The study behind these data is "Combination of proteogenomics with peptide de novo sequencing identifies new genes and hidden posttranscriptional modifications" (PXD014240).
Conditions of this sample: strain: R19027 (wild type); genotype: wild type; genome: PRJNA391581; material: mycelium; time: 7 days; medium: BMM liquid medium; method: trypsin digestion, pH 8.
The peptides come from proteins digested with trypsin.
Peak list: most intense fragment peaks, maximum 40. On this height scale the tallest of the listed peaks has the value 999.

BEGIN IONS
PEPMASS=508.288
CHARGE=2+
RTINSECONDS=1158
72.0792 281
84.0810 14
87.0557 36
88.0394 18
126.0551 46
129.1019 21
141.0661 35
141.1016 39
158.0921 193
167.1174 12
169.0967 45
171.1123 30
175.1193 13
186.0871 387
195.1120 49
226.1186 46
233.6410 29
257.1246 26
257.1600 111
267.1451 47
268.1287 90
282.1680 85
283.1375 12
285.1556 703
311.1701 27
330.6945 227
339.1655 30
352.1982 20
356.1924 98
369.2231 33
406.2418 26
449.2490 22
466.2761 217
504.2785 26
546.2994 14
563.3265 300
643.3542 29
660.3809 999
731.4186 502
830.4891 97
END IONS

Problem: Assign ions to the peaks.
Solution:
mz,ion
175.1193,y1 +R
369.2231,y3 +PP
466.2761,y4 +P
563.3265,y5 +P
282.1680,y5^2
660.3809,y6 +P
330.6945,y6^2
731.4186,y7 +A
830.4891,y8 +V
186.0871,b2 +NA
285.1556,b3 +V
356.1924,b4 +A
352.1982,y3-NH3
449.2490,y4-NH3
546.2994,y5-NH3
643.3542,y6-NH3
267.1451,b3-H2O
268.1287,b3-NH3
339.1655,b4-NH3
87.0557,a1
158.0921,a2
257.1600,a3
141.1016,AP-CO internal
167.1174,PP-CO internal
169.0967,AP internal
171.1123,AV internal
195.1120,PP internal
72.0792,immonium V

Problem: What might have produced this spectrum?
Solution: NAVAPPPPPR [very high]